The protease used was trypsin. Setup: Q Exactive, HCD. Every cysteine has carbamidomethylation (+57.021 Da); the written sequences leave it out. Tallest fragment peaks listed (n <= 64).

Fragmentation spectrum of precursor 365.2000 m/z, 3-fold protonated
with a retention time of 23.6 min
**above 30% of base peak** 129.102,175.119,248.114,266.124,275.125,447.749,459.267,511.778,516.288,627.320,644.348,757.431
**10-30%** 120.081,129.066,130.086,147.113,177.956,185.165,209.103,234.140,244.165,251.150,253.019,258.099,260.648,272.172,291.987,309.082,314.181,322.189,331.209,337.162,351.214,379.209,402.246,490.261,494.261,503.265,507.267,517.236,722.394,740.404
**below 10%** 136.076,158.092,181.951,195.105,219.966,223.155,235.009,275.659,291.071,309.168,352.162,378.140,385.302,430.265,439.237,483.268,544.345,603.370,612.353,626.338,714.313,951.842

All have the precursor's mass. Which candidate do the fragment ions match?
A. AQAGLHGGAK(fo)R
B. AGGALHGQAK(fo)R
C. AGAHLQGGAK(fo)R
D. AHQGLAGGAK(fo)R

AGAHLQGGAK(fo)R, labeled C. Matched fragment ions of the b and y series: 7 for A, 7 for B, 12 for C and 10 for D.

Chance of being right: 0.90
Fragment annotation: 175.12 is y1, 331.21 is y2, 402.25 is y3, 459.27 is y4, 516.29 is y5, 644.35 is y6, 757.43 is y7, 447.75 is y8^2, 483.27 is y9^2, 511.78 is y10^2, 129.07 is b2, 337.16 is b4, 158.09 is y1-17, 314.18 is y2-17, 627.32 is y6-17, 740.40 is y7-17, 439.24 is y8-17^2, 503.27 is y10-17^2, 309.17 is a4, 209.10 is int. AH, 223.16 is int. HL-28, 251.15 is int. HL, 266.12 is int. GAH, 322.19 is int. AHL, 379.21 is int. HLQ